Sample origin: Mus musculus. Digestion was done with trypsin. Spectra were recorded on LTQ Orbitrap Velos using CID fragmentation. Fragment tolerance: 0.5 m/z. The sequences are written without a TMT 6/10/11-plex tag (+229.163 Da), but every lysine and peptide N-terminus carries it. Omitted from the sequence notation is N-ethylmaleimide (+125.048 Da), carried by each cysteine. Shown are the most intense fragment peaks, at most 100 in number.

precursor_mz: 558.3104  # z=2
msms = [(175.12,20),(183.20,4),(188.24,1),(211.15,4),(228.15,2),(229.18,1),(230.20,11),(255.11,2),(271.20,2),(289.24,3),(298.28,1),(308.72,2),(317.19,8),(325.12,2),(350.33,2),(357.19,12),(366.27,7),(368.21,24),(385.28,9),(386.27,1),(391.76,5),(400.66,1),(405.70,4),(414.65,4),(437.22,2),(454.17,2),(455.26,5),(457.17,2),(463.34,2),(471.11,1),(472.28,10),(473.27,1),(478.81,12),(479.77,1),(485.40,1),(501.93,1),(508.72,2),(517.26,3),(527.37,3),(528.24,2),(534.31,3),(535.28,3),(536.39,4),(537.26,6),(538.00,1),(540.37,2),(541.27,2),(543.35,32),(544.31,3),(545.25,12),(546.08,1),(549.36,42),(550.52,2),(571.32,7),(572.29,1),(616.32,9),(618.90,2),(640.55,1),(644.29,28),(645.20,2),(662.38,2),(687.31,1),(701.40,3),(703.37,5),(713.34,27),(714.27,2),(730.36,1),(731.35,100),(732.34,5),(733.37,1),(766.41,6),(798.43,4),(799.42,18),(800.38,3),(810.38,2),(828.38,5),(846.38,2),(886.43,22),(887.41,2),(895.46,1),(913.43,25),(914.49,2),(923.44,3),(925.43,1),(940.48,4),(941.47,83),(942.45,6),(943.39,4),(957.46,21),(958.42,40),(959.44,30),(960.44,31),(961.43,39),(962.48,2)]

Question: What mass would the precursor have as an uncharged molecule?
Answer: Applying (m/z − 1.00728) × 2 yields 1114.606 Da.

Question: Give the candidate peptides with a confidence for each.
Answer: SCVSPLR (secure)

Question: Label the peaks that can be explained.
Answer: 175.12 [y(1)] | 271.20 [y(2)-NH3] | 289.24 [a(1)] | 317.19 [b(1)] | 368.21 [y(3)-NH3] | 385.28 [y(3)] | 386.27 [y(3) isotope] | 455.26 [y(4)-NH3] | 472.28 [y(4)] | 473.27 [y(4) isotope] | 517.26 [a(2)] | 527.37 [b(2)-H2O] | 545.25 [b(2)] | 546.08 [b(2) isotope] | 549.36 [parent-H2O++] | 571.32 [y(5)] | 572.29 [y(5) isotope] | 616.32 [a(3)] | 644.29 [b(3)] | 645.20 [b(3) isotope] | 703.37 [a(4)] | 713.34 [b(4)-H2O] | 714.27 [b(4)-H2O isotope] | 731.35 [b(4)] | 732.34 [b(4) isotope] | 799.42 [y(6)] | 810.38 [b(5)-H2O] | 828.38 [b(5)] | 923.44 [b(6)-H2O] | 941.47 [b(6)] | 942.45 [b(6) isotope]

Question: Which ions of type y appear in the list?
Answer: y1, y3, y4, y5 and y6.

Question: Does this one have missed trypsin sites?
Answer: No site was missed.